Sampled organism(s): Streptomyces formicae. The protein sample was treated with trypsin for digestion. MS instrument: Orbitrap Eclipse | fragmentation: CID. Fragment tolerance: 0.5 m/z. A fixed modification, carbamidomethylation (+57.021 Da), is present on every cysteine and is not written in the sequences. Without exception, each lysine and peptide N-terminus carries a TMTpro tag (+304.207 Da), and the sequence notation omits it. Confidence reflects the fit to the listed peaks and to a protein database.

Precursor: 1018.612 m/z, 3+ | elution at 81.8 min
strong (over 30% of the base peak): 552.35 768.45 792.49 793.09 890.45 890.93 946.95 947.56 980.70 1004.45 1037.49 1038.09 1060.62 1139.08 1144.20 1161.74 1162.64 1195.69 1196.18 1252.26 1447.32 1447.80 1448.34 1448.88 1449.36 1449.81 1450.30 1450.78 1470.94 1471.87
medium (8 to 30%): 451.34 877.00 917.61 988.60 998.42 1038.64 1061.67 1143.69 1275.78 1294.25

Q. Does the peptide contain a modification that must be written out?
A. No, nothing to report.

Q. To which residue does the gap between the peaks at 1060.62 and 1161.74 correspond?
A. Gap of 101.12 observed, consistent with residue mass 101.05 for threonine (T).

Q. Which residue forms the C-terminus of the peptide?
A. Lysine [K].

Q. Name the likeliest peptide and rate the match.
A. {"YNADVLGGGKPVLTGPQIITK": "99%"}

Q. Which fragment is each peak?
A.
451.34 → y1
552.35 → y2
768.45 → b4
792.49 → b10 2+
890.93 → b12 2+
946.95 → b13 2+
980.70 → y13 2+
988.60 → b14-H2O 2+
1038.09 → y15 2+
1060.62 → y7
1061.67 → y7 13C
1139.08 → b17 2+
1144.20 → y17 2+
1161.74 → y8
1162.64 → y8 13C
1294.25 → y20 2+
1470.94 → y11

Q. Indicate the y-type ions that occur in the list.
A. y1, y2, y7, y8, y11, y13, y15, y17 and y20.